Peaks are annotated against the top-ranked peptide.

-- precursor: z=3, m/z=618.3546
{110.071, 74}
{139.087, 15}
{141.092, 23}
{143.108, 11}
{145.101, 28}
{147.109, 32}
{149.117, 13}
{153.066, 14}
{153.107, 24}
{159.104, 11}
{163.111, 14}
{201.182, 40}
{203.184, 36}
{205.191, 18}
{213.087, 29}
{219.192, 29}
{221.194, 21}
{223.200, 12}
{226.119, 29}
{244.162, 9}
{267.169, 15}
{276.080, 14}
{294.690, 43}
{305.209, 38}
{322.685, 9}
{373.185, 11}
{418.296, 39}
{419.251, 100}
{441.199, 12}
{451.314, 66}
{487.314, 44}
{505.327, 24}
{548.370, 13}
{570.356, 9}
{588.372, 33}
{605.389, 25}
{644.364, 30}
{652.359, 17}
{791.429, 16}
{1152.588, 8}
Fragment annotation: 110.07 imm H, 294.69 y2^2, 305.21 cleaved tag, 373.19 PQF internal, 419.25 b1, 451.31 y1, 588.37 y2, 644.36 b3, 791.43 b4, 1152.59 b7
Suggested sequence: (itraq8)-NPQFVFDIHK(itraq8) (prob. 0.99)
Mods: an iTRAQ 8-plex tag on the N-terminus and an iTRAQ 8-plex tag on K10 | Error: -2.0 ppm | Bond coverage: 6 of 9 | Measured neutral mass: 1852.042 Da

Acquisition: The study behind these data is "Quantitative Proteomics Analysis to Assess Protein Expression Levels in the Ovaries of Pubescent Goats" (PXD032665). organism=Capra hircus. Conditions of this sample: strain: Anhui white goat; material: ovary; itraq mix: prepubertal and pubertal ovaries. Protein cleavage by trypsin. The instrument in this experiment was Q Exactive HF.